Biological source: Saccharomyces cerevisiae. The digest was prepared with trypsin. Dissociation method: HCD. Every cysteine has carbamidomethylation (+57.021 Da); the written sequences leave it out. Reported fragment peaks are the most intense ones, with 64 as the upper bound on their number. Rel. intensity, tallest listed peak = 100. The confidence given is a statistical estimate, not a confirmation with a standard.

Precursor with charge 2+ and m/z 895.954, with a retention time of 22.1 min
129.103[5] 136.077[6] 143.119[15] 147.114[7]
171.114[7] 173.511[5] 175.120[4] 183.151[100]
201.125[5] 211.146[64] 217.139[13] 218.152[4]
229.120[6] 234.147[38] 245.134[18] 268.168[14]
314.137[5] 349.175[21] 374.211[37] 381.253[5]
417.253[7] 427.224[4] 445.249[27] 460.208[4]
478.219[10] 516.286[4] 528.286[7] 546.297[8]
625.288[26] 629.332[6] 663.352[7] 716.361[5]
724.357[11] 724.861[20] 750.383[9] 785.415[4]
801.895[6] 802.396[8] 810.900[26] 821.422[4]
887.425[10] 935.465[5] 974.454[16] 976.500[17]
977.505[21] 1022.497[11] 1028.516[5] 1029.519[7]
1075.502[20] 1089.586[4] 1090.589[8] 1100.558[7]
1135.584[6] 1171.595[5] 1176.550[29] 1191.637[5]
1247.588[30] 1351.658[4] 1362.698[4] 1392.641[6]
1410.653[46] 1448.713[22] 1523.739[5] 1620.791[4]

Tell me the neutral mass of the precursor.
Taking the proton mass 1.00728 off the m/z and then multiplying by 2 gives 1789.893 Da.

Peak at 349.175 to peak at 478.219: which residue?
The gap comes to 129.044. The residue that fits is glutamate (E), residue mass 129.043.

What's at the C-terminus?
Residue: lysine (K).

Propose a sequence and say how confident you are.
AVPIYATTSYVFEN[+0.9840]SK 99%

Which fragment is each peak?
- 147.11: y1
- 234.15: y2
- 349.18: y3
- 478.22: y4
- 625.29: y5
- 724.36: y6
- 887.43: y7
- 974.45: y8
- 1075.50: y9
- 1176.55: y10
- 1247.59: y11
- 1410.65: y12
- 1523.74: y13
- 1620.79: y14
- 810.90: y14 2+
- 171.11: b2
- 268.17: b3
- 381.25: b4
- 129.10: y1-H2O
- 460.21: y4-H2O
- 1392.64: y12-H2O
- 801.90: y14-H2O 2+
- 143.12: a2
- 183.15: int. PI-CO
- 211.15: int. PI
- 374.21: int. PIY
- 445.25: int. PIYA
- 546.30: int. PIYAT
- 136.08: imm. Y
- 802.40: y14-H2O 2+ 13C

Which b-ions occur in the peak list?
b2, b3 and b4.

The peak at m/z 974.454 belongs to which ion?
m/z 974.454 = y8; the last 8 residues (SYVFENSK), charge 1+.

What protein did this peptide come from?
Homocysteine/cysteine synthase (MET17, P06106), residues 26 to 41.

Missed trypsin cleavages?
Count: 0.